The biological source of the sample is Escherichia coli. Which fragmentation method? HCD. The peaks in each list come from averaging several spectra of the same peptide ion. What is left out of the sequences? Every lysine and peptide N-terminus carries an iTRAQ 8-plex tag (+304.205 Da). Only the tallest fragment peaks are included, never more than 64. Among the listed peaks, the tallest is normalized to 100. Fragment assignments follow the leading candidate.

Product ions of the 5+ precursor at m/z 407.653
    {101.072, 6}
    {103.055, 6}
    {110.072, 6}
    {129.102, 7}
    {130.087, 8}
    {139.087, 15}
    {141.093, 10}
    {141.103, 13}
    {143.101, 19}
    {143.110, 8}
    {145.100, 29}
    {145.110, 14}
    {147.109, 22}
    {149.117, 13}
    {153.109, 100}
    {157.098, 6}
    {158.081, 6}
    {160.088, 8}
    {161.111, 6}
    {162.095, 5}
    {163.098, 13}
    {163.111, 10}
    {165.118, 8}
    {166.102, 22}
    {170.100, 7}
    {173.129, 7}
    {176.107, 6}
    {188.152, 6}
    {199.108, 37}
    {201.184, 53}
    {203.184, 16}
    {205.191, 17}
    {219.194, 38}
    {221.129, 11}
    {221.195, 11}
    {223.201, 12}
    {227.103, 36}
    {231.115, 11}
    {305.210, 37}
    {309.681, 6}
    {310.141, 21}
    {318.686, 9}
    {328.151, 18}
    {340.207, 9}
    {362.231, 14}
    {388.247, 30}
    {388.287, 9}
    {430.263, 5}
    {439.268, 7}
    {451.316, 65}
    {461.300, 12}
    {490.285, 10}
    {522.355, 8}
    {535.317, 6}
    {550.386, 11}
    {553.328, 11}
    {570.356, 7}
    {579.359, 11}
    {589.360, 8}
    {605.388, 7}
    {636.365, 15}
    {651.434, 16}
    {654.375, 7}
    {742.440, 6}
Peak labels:
451.316 y1
550.386 y2
651.434 y3
439.268 y5^2+
553.328 b2
654.375 b3
579.359 b5^2+
430.263 y5-18^2+
535.317 b2-18
636.365 b3-18
570.356 b5-18^2+
305.210 tag ion
Call: TFTAKPETVK
Confidence in the match: almost certain
Mods: only the fixed ones | Molecular formula: C72[13C]21H156N21[15N]3O25 | Monoisotopic mass: 2033.2289 Da | Explained intensity: 20% | Source protein: Large ribosomal subunit protein uL13 (rplM, P0AA10) | Organism: Escherichia coli | Order not shown by the fragments: T1-F2, A4-K5, P6-E7